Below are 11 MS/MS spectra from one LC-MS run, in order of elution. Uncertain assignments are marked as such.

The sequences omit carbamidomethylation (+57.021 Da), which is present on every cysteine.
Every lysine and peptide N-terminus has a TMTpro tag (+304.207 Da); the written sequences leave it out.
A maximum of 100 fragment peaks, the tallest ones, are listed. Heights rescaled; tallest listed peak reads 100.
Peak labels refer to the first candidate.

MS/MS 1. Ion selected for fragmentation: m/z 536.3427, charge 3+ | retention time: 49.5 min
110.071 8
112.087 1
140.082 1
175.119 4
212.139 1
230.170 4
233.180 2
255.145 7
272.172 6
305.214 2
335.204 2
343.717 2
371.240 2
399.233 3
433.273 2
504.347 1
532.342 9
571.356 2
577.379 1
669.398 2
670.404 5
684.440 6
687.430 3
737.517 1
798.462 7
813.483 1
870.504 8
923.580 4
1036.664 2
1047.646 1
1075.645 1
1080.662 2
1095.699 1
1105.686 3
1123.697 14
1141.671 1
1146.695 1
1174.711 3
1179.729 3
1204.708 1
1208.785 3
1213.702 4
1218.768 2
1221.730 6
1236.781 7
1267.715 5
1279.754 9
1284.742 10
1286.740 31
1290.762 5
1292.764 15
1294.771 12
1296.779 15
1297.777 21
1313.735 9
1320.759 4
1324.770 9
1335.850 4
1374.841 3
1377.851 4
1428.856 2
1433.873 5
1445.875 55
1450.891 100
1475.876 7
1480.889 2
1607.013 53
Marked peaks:
mz,ion
175.119,y1
272.172,y2
371.240,y3
571.356,y5
684.440,y6
813.483,y7
870.504,y8
737.517,b1
923.580,b3
1036.664,b4
1123.697,b5
1236.781,b6
1335.850,b7
255.145,y2-17
1105.686,b5-18
1218.768,b6-18
1095.699,a5
1208.785,a6
1607.013,parent
112.087,R-17 immonium
305.214,cleaved tag
Peptide call: KGELSIVPR
Confidence: 0.90
Mods: only the fixed ones | Share of listed intensity explained: 25% | Backbone bonds with an ion: 8 of 8

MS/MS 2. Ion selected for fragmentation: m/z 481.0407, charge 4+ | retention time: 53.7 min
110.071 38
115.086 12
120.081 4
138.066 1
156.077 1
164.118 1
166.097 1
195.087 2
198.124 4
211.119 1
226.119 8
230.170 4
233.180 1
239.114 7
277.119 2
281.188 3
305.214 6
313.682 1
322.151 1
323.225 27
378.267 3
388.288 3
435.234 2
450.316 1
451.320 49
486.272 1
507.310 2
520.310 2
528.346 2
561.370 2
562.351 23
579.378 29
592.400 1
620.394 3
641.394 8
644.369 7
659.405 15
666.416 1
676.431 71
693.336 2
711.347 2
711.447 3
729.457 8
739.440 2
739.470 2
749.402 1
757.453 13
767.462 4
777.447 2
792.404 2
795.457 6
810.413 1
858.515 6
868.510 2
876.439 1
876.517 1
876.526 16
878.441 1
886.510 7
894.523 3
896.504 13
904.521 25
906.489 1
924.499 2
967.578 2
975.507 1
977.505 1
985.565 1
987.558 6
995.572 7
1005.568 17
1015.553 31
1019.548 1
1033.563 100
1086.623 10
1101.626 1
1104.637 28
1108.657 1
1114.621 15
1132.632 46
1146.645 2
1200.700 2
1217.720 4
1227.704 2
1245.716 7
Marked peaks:
mz,ion
451.320,y1
579.378,y2
676.431,y3
644.369,b3
757.453,b4
904.521,b5
1033.563,b6
1132.632,b7
1245.716,b8
561.370,y2-18
562.351,y2-17
659.405,y3-17
313.682,b3-18(2+)
739.440,b4-18
886.510,b5-18
1015.553,b6-18
1114.621,b7-18
1227.704,b8-18
729.457,a4
876.526,a5
1005.568,a6
1104.637,a7
1217.720,a8
198.124,internal PQ-28
226.119,internal PQ
277.119,internal FE
110.071,H immonium
120.081,F immonium
305.214,cleaved tag
Peptide call: HTTIFEVLPQK
Confidence: 0.99
Mods: only the fixed ones | Share of listed intensity explained: 76% | Backbone bonds with an ion: 8 of 10

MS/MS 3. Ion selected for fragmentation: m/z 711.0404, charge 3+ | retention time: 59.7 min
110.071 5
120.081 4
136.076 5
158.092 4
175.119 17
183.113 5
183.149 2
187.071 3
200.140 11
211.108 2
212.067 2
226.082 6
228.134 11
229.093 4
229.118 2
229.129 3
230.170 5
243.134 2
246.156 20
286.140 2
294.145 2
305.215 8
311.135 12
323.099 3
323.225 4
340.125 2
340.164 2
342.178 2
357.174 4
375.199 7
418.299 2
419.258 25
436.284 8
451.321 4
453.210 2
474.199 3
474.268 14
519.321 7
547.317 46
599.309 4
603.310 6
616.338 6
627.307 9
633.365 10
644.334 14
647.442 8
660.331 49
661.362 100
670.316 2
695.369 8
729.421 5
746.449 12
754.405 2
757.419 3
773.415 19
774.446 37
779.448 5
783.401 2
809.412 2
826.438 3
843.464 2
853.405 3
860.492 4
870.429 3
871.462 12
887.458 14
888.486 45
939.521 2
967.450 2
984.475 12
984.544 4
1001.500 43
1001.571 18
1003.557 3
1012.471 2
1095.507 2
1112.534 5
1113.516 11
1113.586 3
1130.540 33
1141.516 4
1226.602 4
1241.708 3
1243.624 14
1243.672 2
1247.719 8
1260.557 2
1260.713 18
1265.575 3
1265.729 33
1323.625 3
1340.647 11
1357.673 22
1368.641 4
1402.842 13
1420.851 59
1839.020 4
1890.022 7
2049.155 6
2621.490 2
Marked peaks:
mz,ion
175.119,y1
246.156,y2
375.199,y3
474.268,y4
603.310,y5
660.331,y6
773.415,y7
887.458,y8
1001.500,y9
1130.540,y10
1243.624,y11
1357.673,y12
419.258,b1
547.317,b2
661.362,b3
774.446,b4
888.486,b5
1001.571,b6
158.092,y1-17
229.129,y2-17
870.429,y8-17
984.475,y9-17
1112.534,y10-18
1113.516,y10-17
1226.602,y11-17
1340.647,y12-17
644.334,b3-17
757.419,b4-17
871.462,b5-17
984.544,b6-17
1113.586,b7-17
519.321,a2
633.365,a3
746.449,a4
860.492,a5
187.071,internal GE
200.140,internal NI-28
211.108,internal EV-18
228.134,internal NI
229.093,internal NN
229.118,internal EV
243.134,internal LE
286.140,internal GEV
342.178,internal NIN
305.215,cleaved tag
Peptide call: NQNINLENNLGEVEAR
Confidence: 0.99
Mods: only the fixed ones | Share of listed intensity explained: 68% | Backbone bonds with an ion: 15 of 15

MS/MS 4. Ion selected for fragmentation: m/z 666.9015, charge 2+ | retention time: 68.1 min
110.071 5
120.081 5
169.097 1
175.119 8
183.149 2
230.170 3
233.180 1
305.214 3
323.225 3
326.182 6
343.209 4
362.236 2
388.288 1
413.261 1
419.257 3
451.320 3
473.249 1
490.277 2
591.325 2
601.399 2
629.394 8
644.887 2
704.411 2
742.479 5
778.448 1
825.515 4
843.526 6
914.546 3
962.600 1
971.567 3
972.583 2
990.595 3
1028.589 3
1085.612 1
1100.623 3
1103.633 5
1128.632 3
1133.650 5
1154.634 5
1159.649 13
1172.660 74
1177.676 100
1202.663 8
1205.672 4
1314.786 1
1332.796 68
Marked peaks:
mz,ion
175.119,y1
343.209,y3
490.277,y4
591.325,y5
704.411,y6
914.546,y8
971.567,y9
362.236,b1
419.257,b2
629.394,b4
742.479,b5
843.526,b6
990.595,b7
326.182,y3-17
473.249,y4-17
825.515,b6-18
972.583,b7-18
601.399,a4
962.600,a7
1332.796,parent
120.081,F immonium
305.214,cleaved tag
Peptide call: GGPILTFPAR
Confidence: 0.99
Mods: only the fixed ones | Share of listed intensity explained: 36% | Backbone bonds with an ion: 7 of 9

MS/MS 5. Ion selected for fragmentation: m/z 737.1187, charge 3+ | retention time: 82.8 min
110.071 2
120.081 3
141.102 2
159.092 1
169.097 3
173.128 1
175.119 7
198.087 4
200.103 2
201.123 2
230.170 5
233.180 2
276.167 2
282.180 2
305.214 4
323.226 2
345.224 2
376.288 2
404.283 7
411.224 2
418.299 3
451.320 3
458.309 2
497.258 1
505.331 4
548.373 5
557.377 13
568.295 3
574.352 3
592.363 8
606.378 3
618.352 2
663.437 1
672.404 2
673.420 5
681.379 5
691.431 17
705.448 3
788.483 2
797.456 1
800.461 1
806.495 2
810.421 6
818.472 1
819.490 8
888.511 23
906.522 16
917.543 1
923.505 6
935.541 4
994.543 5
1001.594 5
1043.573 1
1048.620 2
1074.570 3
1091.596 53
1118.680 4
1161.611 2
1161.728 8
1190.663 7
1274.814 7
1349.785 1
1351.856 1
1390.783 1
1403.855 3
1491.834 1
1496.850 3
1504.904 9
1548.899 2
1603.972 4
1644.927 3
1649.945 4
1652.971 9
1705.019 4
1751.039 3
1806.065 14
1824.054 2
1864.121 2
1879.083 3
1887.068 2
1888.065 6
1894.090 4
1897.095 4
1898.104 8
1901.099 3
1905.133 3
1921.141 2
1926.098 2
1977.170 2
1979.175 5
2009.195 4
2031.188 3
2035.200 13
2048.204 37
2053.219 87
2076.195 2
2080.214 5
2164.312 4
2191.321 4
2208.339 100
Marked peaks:
mz,ion
175.119,y1
345.224,y3
458.309,y4
557.377,y5
672.404,y6
1161.728,y8
1274.814,y9
1403.855,y10
1504.904,y11
1603.972,y12
1705.019,y13
1806.065,y14
404.283,b1
505.331,b2
606.378,b3
705.448,b4
806.495,b5
935.541,b6
1048.620,b7
1652.971,b10
788.483,b5-18
818.472,b10-17(2+)
1905.133,b13-17
376.288,a1
305.214,cleaved tag
Peptide call: VTTVTEIGKDVIGLR
Confidence: 0.99
Mods: only the fixed ones | Share of listed intensity explained: 18% | Backbone bonds with an ion: 12 of 14
Probably mixed in: ISSVQSIVPALEIANAHR, charge 3, m/z 737.09; its peaks: y4 497.258, y5 568.295, b3 592.363, y6 681.379, b4 691.431, y7 810.421, b5 819.490, b6 906.522, y8 923.505, y9 994.543, y10 1091.596, b8 1118.680, y11 1190.663, y13 1390.783, b16 1898.104

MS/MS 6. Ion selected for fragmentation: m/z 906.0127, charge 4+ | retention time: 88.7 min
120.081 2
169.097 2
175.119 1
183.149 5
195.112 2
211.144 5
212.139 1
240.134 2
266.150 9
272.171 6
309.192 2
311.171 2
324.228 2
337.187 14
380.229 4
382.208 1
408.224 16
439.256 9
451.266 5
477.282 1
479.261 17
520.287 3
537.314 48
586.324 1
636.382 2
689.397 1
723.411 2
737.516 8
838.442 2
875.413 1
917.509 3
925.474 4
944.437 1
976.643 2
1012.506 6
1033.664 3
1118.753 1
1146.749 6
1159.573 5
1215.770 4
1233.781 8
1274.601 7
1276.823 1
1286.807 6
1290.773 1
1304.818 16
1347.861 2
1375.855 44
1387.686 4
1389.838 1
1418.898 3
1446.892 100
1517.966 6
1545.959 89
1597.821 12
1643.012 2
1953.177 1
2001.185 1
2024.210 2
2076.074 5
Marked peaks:
mz,ion
175.119,y1
272.171,y2
537.314,y5
636.382,y6
723.411,y7
838.442,y8
925.474,y9
1012.506,y10
1159.573,y11
1274.601,y12
1387.686,y13
1597.821,y15
2076.074,y21
737.516,b1
976.643,b4
1033.664,b5
1146.749,b6
1233.781,b7
1304.818,b8
1375.855,b9
1446.892,b10
1545.959,b11
1643.012,b12
1953.177,b16
2024.210,b17
520.287,y5-17
1215.770,b7-18
1286.807,b8-18
1118.753,a6
1276.823,a8
1347.861,a9
1418.898,a10
1517.966,a11
169.097,internal PA
183.149,internal PL-28
195.112,internal PP
211.144,internal PL
240.134,internal PAA
266.150,internal PPA
311.171,internal PAAA
324.228,internal PLL
337.187,internal PPAA
382.208,internal PAAAA
408.224,internal PPAAA
439.256,internal PLLD
479.261,internal PPAAAA
586.324,internal PLLDF
120.081,F immonium
Peptide call: KPAAGLSAAAVPPAAAAPLLDFSSDSVPPAPR
Confidence: 0.99
Mods: only the fixed ones | Share of listed intensity explained: 95% | Backbone bonds with an ion: 23 of 31

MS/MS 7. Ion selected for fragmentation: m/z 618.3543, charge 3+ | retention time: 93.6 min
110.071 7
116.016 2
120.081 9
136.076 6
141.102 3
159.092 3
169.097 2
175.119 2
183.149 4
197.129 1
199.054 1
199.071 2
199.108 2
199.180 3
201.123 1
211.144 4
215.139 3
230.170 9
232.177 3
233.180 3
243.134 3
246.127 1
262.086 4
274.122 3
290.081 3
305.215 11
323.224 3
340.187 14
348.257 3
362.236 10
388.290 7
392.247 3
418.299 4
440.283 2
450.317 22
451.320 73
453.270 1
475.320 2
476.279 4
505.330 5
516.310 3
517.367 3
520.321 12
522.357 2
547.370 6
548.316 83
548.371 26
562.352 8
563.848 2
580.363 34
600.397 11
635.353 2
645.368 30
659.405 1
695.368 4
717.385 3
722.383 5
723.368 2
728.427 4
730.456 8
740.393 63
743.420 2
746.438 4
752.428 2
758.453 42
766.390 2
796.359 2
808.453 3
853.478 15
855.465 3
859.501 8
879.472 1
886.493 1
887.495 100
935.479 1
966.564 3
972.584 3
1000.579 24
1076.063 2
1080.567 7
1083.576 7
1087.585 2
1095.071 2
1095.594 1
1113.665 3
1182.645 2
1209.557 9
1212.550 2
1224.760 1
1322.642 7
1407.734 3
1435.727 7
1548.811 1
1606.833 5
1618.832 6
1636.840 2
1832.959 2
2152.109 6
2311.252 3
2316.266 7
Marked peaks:
mz,ion
451.320,y1
580.363,y2
740.393,y3
853.478,y4
966.564,y5
362.236,b1
548.316,b2
645.368,b3
758.453,b4
887.495,b5
1000.579,b6
1113.665,b7
562.352,y2-18
722.383,y3-18
723.368,y3-17
520.321,a2
730.456,a4
859.501,a5
972.584,a6
183.149,internal PL-28
211.144,internal PL
215.139,internal LE-28
243.134,internal LE
246.127,internal LC-28
262.086,internal CE-28
274.122,internal LC
290.081,internal CE
340.187,internal PLE
453.270,internal PLEL
159.092,W immonium
305.215,cleaved tag
Peptide call: GWPLELLCEK
Confidence: 0.60
Alternatives: GWPLELICEK (0.40)

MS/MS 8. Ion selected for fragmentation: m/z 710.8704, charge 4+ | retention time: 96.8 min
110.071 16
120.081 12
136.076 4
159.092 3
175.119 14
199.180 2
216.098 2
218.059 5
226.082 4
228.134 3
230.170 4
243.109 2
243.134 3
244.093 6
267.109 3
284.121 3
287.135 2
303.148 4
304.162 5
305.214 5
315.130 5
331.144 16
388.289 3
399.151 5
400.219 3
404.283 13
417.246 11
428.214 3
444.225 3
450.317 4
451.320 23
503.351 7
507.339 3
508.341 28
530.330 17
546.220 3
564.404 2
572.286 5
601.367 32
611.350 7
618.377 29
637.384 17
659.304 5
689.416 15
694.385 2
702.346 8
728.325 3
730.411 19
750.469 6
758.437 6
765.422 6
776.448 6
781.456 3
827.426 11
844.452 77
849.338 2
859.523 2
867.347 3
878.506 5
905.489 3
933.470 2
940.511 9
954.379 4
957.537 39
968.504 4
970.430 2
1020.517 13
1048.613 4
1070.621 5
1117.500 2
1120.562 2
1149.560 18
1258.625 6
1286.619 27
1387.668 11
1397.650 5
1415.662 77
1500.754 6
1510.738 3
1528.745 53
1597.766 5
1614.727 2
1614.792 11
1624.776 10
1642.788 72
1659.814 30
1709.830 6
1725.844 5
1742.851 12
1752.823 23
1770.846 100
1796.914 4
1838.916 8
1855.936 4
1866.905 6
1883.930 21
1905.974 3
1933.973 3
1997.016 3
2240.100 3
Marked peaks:
mz,ion
175.119,y1
304.162,y2
417.246,y3
530.330,y4
601.367,y5
730.411,y6
844.452,y7
957.537,y8
1070.621,y9
404.283,b1
503.351,b2
618.377,b3
689.416,b4
776.448,b5
905.489,b6
1020.517,b7
1149.560,b8
1286.619,b9
1415.662,b10
1528.745,b11
1642.788,b12
1770.846,b13
1883.930,b14
1997.016,b15
2240.100,b17
1120.562,b17(2+)
287.135,y2-17
400.219,y3-17
827.426,y7-17
940.511,y8-17
758.437,b5-18
1397.650,b10-18
1510.738,b11-18
1624.776,b12-18
1752.823,b13-18
1866.905,b14-17
933.470,b14-18(2+)
1258.625,a9
1387.668,a10
1500.754,a11
1614.792,a12
1742.851,a13
1855.936,a14
216.098,internal NE-28
226.082,internal NE-18
228.134,internal LN
243.109,internal NQ
243.134,internal EL
244.093,internal NE
267.109,internal EH
315.130,internal NEA
428.214,internal LNEA
110.071,H immonium
305.214,cleaved tag
Peptide call: VVDASEDEHELNQLLNEALLER
Confidence: 0.99
Mods: only the fixed ones | Share of listed intensity explained: 75% | Backbone bonds with an ion: 21 of 21

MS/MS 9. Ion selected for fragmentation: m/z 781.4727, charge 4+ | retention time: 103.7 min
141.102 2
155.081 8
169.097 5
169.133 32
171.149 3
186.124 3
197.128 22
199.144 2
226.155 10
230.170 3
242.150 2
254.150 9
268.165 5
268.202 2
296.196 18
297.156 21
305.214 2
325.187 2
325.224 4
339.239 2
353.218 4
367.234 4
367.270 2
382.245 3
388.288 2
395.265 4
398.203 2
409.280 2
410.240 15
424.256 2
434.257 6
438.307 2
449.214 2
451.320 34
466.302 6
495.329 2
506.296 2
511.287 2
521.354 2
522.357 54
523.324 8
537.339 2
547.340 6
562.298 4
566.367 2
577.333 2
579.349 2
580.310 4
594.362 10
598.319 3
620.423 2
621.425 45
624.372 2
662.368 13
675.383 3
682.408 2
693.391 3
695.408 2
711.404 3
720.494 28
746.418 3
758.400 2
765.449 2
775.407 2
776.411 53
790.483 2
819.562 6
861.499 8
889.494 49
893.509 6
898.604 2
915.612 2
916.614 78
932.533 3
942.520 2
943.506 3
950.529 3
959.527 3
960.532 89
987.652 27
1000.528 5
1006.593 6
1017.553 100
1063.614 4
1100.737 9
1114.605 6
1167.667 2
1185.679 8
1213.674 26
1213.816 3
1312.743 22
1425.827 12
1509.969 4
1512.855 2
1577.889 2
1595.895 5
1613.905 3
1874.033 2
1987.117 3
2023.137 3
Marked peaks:
mz,ion
451.320,y1
522.357,y2
621.425,y3
720.494,y4
819.562,y5
916.614,y6
987.652,y7
1100.737,y8
1213.816,y9
1509.969,y12
434.257,b1
547.340,b2
662.368,b3
776.411,b4
889.494,b5
960.532,b6
1017.553,b7
1114.605,b8
1213.674,b9
1312.743,b10
1425.827,b11
1512.855,b12
1613.905,b13
2023.137,b17
758.400,b4-18
942.520,b6-18
943.506,b6-17
1000.528,b7-17
1595.895,b13-18
861.499,a5
932.533,a6
1185.679,a9
141.102,internal PA-28
155.081,internal GP
169.097,internal PA
169.133,internal PV-28
171.149,internal VV-28
197.128,internal PV
199.144,internal VV
242.150,internal QL
254.150,internal GPV
268.165,internal APV
296.196,internal PVV
297.156,internal PAQ
325.187,internal AGPV
353.218,internal GPVV
367.234,internal APVV
395.265,internal LIAP
398.203,internal TPAQ
409.280,internal PVVL
410.240,internal PAQL
466.302,internal PVVVA
523.324,internal PAQLI
594.362,internal PAQLIA
305.214,cleaved tag
Peptide call: EIDNLAGPVVLSTPAQLIAPVVVAK
Confidence: 0.99
Mods: only the fixed ones | Share of listed intensity explained: 88% | Backbone bonds with an ion: 22 of 24

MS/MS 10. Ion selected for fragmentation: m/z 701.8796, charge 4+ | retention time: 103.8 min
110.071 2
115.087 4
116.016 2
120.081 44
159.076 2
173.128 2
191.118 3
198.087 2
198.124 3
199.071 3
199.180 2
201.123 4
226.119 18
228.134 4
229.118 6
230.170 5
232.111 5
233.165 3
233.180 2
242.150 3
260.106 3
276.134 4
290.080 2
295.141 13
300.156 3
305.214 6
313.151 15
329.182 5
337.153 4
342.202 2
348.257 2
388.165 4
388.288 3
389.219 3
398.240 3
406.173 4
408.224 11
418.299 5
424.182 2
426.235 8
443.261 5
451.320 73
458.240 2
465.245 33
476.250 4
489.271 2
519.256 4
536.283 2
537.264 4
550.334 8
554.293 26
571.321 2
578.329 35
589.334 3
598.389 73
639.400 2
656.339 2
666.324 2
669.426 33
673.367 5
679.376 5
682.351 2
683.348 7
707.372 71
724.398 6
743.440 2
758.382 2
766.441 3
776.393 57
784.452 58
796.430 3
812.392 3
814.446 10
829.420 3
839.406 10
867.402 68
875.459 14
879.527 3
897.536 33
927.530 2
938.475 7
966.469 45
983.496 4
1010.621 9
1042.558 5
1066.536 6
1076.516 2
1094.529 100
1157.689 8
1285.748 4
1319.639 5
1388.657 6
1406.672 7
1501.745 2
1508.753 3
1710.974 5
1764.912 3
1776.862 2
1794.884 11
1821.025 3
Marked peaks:
mz,ion
451.320,y1
598.389,y2
669.426,y3
784.452,y4
897.536,y5
1010.621,y6
1157.689,y7
1285.748,y8
743.440,y10(2+)
1710.974,y12
465.245,b1
578.329,b2
707.372,b3
867.402,b4
966.469,b5
1094.529,b6
1319.639,b8
1406.672,b9
1794.884,b12
766.441,y4-18
879.527,y5-18
1821.025,y13-18
1076.516,b6-18
1388.657,b9-18
1501.745,b10-18
1776.862,b12-18
550.334,a2
679.376,a3
839.406,a4
938.475,a5
1066.536,a6
173.128,internal SL-28
198.124,internal QP-28
201.123,internal SL
226.119,internal QP
228.134,internal VQ
229.118,internal ID
232.111,internal CV-28
242.150,internal LQ
260.106,internal CV
276.134,internal QF
290.080,internal EC
295.141,internal PQS-18
300.156,internal IDA
313.151,internal PQS
329.182,internal QSL
342.202,internal IID
388.165,internal CVQ
389.219,internal LQF
426.235,internal PQSL
476.250,internal SLQF
489.271,internal FIID
554.293,internal PQSLQ
120.081,F immonium
305.214,cleaved tag
Peptide call: CIECVQPQSLQFIIDAFK
Confidence: 0.99
Mods: only the fixed ones | Share of listed intensity explained: 81% | Backbone bonds with an ion: 16 of 17

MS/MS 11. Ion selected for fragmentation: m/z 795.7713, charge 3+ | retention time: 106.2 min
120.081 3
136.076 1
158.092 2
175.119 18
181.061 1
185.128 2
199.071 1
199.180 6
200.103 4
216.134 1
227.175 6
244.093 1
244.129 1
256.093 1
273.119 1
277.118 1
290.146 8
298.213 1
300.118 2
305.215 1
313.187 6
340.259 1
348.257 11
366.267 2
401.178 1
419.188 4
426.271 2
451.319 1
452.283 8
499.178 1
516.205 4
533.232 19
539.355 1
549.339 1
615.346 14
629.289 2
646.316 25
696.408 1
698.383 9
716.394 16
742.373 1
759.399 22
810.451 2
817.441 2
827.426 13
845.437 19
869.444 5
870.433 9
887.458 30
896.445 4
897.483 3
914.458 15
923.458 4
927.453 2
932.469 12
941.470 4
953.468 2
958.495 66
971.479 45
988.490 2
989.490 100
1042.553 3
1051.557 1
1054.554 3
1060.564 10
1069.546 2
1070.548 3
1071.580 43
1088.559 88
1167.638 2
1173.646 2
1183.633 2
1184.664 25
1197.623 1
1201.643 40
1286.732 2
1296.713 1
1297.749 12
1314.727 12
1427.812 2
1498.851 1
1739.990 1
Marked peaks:
mz,ion
175.119,y1
290.146,y2
419.188,y3
533.232,y4
646.316,y5
759.399,y6
887.458,y7
958.495,y8
1071.580,y9
1184.664,y10
1297.749,y11
452.283,b1
615.346,b2
716.394,b3
845.437,b4
932.469,b5
989.490,b6
1088.559,b7
1201.643,b8
1314.727,b9
1427.812,b10
1498.851,b11
1739.990,b13
158.092,y1-17
273.119,y2-17
401.178,y3-18
516.205,y4-17
629.289,y5-17
742.373,y6-17
869.444,y7-18
870.433,y7-17
941.470,y8-17
1054.554,y9-17
1167.638,y10-17
698.383,b3-18
827.426,b4-18
914.458,b5-18
971.479,b6-18
1070.548,b7-18
1183.633,b8-18
1296.713,b9-18
817.441,a4
1060.564,a7
1173.646,a8
1286.732,a9
185.128,internal LA
199.180,internal LL-28
200.103,internal AQ
227.175,internal LL
244.093,internal NE
244.129,internal SGV
298.213,internal LLA
313.187,internal LAQ
340.259,internal LLL
426.271,internal LLAQ
120.081,F immonium
136.076,Y immonium
305.215,cleaved tag
Peptide call: FYTESGVLLLAQLLNEDR
Confidence: 0.99
Mods: only the fixed ones | Share of listed intensity explained: 93% | Backbone bonds with an ion: 17 of 17

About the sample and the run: Derived from Rattus norvegicus. Sample details: material: hippocampus; time: young adult (8 weeks old at start); tmt mix: ethanol gavage and water gavage rats; fraction: 13. enzyme=trypsin. The mass spectrometer was Q Exactive HF.